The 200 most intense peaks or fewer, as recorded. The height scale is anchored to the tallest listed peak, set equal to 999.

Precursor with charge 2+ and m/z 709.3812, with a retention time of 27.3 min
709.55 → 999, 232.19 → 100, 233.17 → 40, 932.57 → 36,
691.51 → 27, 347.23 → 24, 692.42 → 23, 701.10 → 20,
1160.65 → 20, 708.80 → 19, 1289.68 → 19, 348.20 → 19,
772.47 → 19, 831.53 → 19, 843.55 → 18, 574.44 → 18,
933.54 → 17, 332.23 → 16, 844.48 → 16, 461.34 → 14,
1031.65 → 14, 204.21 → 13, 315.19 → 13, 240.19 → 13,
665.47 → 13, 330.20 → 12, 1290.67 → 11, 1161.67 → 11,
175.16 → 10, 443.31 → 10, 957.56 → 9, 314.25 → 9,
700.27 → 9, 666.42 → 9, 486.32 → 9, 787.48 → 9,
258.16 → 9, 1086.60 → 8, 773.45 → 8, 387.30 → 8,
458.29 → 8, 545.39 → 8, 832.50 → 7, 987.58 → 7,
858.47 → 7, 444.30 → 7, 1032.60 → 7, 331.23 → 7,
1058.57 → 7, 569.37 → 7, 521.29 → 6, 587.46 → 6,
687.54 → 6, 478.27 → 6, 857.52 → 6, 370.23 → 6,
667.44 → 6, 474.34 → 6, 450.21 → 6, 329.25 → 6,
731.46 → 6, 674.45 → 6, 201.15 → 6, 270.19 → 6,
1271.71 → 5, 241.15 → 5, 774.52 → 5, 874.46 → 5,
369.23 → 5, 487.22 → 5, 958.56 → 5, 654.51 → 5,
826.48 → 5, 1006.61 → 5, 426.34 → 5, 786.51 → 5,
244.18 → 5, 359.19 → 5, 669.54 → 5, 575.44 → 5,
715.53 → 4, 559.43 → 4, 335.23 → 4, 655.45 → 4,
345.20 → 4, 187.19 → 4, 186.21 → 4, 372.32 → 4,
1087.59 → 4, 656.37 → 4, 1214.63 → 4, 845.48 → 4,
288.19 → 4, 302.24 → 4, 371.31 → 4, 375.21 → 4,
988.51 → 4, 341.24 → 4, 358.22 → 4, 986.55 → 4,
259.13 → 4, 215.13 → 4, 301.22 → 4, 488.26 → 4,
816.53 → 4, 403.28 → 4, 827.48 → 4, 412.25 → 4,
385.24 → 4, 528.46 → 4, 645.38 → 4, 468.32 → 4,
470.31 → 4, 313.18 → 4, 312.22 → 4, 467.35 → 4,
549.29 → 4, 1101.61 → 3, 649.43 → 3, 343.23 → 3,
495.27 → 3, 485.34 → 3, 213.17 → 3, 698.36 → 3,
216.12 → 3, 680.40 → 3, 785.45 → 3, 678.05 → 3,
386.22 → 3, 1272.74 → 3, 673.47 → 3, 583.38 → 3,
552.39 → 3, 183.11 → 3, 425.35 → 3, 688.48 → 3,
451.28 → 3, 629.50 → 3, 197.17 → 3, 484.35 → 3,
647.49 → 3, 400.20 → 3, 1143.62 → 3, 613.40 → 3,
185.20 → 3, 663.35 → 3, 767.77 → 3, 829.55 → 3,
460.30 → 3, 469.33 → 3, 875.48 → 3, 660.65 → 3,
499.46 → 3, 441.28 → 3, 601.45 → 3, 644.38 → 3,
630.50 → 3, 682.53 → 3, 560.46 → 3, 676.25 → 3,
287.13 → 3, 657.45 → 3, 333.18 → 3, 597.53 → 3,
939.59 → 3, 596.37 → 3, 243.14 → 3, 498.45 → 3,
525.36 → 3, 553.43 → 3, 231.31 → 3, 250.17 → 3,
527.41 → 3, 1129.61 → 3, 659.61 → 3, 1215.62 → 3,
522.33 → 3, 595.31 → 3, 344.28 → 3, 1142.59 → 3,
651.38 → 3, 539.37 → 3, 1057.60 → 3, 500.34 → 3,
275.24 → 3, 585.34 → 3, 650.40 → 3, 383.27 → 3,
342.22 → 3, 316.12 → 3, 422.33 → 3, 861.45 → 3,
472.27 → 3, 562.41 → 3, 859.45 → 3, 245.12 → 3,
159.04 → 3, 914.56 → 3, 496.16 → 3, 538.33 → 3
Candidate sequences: {"KEEVTGSILEQGK": "confident"}
Monoisotopic mass: 1416.7460 Da | Precursor error: +1.3 ppm | Bonds covered: 11 of 12 | Order not fixed by the main ion series: G12-K13
Peaks accounted for: 204.21 y2, 332.23 y3, 461.34 y4, 574.44 y5, 831.53 y8, 932.57 y9, 1031.65 y10, 1160.65 y11, 1289.68 y12, 258.16 b2, 387.30 b3, 486.32 b4, 587.46 b5, 644.38 b6, 731.46 b7, 957.56 b9, 1086.60 b10, 1214.63 b11, 314.25 y3-H2O, 315.19 y3-NH3, 443.31 y4-H2O, 914.56 y9-H2O, 240.19 b2-H2O, 369.23 b3-H2O, 370.23 b3-NH3, 468.32 b4-H2O, 569.37 b5-H2O, 826.48 b8-H2O, 939.59 b9-H2O, 700.27 p-H2O++, 575.44 y5 isotope, 832.50 y8 isotope, 933.54 y9 isotope, 958.56 b9 isotope, 1032.60 y10 isotope, 1087.59 b10 isotope, 1161.67 y11 isotope, 1215.62 b11 isotope, 1290.67 y12 isotope

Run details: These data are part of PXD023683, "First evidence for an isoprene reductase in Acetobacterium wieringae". Experimental condition: organism: enrichment culture (Acetobacterium wieringae and Comamonas sp.); material: cells; medium: H2/bicarbonate minimal medium; treatment: no isoprene; time: 10 days. Protein digestion was performed with trypsin. The instrument was Orbitrap Fusion Lumos, and the fragmentation method was HCD. The fragment scans are low resolution (about ±0.5 m/z).